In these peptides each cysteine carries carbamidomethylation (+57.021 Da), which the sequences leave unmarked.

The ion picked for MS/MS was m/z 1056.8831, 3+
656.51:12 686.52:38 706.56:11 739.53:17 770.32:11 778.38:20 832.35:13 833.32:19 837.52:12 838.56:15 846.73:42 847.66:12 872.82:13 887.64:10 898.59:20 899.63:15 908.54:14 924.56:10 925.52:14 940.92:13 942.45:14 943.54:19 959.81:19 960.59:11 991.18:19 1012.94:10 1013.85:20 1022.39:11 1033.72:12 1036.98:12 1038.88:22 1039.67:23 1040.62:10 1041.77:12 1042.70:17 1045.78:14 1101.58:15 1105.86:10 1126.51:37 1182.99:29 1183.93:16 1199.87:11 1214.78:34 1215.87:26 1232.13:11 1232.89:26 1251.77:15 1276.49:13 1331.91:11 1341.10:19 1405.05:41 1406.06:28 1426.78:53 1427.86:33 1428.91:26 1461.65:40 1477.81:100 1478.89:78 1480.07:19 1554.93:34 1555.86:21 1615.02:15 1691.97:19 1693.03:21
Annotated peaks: [(656.51, "b6"), (739.53, "y13(2+)"), (770.32, "b8"), (778.38, "b17(2+)"), (837.52, "b18-18(2+)"), (846.73, "b18(2+)"), (924.56, "b10-18"), (925.52, "b10-17"), (942.45, "b10"), (959.81, "b20(2+)"), (1041.77, "b11"), (1126.51, "b23(2+)"), (1182.99, "b24(2+)"), (1232.13, "b25(2+)"), (1251.77, "y11"), (1405.05, "b28(2+)"), (1461.65, "b29(2+)"), (1477.81, "y13"), (1478.89, "y13 13C"), (1554.93, "b17"), (1555.86, "b17 13C"), (1691.97, "b18"), (1693.03, "b18 13C")]
Peptide candidates: {"MRALAIGGTAVGTGINAHPEFGELVSEEITK": "fairly confident, 90%"}
Elemental formula: C138H226N38O45S
Mass error: -0.3 ppm
Cleavages seen: 12 of 30
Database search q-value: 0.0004
From protein: Fumarate hydratase class II (fumC, P07343)
Taxon: Bacillus subtilis
Measured neutral mass: 3167.627 Da
Order not fixed by the main ion series: M1-I6, T9-A10, G12-A17, P19-E20, F21-E23, S26-E28, T30-K31

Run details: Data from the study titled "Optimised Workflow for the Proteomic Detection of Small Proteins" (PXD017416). Material from Bacillus subtilis subsp. subtilis str. 168 was analysed. The sample: strain: 168 trp+; material: cells (intracellular proteins); extract: Lys-C digest; method: LTQ Orbitrap Elite, CID. Note that fragmentation was by CID. Expect fragment mass errors of up to 0.5 m/z.